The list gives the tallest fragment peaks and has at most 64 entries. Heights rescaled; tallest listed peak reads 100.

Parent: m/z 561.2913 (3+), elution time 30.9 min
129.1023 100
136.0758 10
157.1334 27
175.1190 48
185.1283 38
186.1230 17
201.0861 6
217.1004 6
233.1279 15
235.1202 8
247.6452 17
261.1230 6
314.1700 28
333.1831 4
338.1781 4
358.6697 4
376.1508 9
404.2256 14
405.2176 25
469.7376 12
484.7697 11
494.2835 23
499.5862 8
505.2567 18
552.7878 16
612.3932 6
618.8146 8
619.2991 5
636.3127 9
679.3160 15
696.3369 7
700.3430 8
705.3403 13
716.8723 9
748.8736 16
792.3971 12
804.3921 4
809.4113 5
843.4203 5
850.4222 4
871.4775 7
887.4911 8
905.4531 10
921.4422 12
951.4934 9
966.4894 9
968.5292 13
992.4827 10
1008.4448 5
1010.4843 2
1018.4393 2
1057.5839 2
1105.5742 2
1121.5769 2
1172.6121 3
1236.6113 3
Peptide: GKPYDGITTIKEM(+15.99)GR, 99%
Mods: oxidation on M13
Chemical formula: C72H120N20O24S
Monoisotopic mass: 1680.8505 Da
Explained intensity: 26%
Organism: Mus musculus
Residues the ladder does not order: G1-K2, G6-I7, T8-I10, K11-G14
Assigned peaks:
  175.1190 y1
  636.3127 y5
  951.4934 y8
  1121.5769 y10
  1236.6113 y11
  618.8146 y11²⁺
  700.3430 y12²⁺
  748.8736 y13²⁺
  499.5862 y13³⁺
  186.1230 b2
  887.4911 y8-CH4SO
  552.7878 y10-NH3²⁺
  716.8723 b13-H2O²⁺
  376.1508 int. PYD
  136.0758 Y immonium

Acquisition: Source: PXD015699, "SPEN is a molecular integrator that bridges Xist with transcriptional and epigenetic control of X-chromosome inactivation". Source organism: Mus musculus. Nuclear extracts from 50 million cells, sonication and Benzonase digestion, overnight GFP-trap magnetic agarose immunoprecipitation, five washes. Proteolysis: trypsin. MS instrument: Q Exactive HF-X | fragmentation: HCD.